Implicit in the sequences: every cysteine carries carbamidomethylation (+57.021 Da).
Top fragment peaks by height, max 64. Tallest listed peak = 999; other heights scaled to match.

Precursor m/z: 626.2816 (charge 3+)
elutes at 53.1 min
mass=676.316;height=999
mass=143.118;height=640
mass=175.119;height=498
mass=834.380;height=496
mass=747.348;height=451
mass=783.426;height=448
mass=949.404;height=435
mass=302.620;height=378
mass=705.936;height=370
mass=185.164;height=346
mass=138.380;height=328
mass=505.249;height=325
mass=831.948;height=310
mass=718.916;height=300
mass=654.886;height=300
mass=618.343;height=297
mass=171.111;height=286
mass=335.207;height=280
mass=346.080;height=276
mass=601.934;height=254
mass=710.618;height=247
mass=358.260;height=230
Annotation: 143.118 is a(2), 171.111 is b(2), 175.119 is y(1), 505.249 is y(4), 676.316 is y(6), 747.348 is y(7), 834.380 is y(8), 949.404 is y(9)
Assignment: AVDDDGEILDSAGNCIGR
Assignment confidence: highly likely
Modified residues: only the fixed ones
Molecular formula: C74H121N23O32S
Calculated monoisotopic mass: 1875.8269 Da
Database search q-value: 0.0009
Protein: DUF6987 domain-containing protein (ASPBRDRAFT_130294, A0A1L9UDQ2)
Species: Aspergillus brasiliensis
Observed mass: 1875.823 Da

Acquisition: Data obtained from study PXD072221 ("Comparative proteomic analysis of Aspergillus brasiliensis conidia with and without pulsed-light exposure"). The sample was sourced from Aspergillus brasiliensis CBS 101740. Digestion: trypsin. These spectra were measured on Q Exactive HF.